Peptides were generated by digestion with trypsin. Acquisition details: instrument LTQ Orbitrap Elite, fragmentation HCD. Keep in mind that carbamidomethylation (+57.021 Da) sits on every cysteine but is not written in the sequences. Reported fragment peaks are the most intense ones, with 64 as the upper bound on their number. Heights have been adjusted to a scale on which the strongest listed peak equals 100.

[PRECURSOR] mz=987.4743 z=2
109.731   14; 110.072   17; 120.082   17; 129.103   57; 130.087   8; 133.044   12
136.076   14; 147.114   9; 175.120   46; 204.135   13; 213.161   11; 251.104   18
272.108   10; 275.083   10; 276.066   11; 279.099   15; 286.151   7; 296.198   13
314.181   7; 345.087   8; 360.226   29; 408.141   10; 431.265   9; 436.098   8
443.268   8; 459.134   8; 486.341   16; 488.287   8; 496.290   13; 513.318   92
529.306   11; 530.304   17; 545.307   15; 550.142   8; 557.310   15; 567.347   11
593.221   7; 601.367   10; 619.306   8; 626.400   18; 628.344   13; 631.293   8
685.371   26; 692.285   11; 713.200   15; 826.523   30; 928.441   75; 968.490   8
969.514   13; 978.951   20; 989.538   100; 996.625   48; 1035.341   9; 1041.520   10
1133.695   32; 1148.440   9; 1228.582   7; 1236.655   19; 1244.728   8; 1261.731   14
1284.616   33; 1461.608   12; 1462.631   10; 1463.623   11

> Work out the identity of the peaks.
175.120 -> y(1) +R, 513.318 -> y(4) +PIQ, 626.400 -> y(5) +I, 826.523 -> y(7) +SI, 996.625 -> y(9) +GI, 1133.695 -> y(10) +H, 567.347 -> y(10)^2+, 1261.731 -> y(11) +Q, 276.066 -> b(2) +DC, 436.098 -> b(3) +C, 550.142 -> b(4) +N, 713.200 -> b(5) +Y, 1035.341 -> b(8) +QHG, 1148.440 -> b(9) +I, 1461.608 -> b(12) +SII, 286.151 -> y(2)-NH3, 496.290 -> y(4)-NH3, 1244.728 -> y(11)-NH3, 978.951 -> parent-NH3^2+, 110.072 -> imm. H, 133.044 -> imm. C(cam), 136.076 -> imm. Y

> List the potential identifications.
DCCNYQHGISIIPIQR
Probability correct: 0.99

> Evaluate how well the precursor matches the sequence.
The calculated value is m/z 987.4697, and the resulting error is +4.7 ppm.

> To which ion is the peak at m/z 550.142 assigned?
m/z 550.142 corresponds to b(4), i.e. the first 4 residues (DCCN), charge 1+.

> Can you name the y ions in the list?
y1, y4, y5, y7, y9, y10 and y11.

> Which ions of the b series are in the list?
b2, b3, b4, b5, b8, b9 and b12.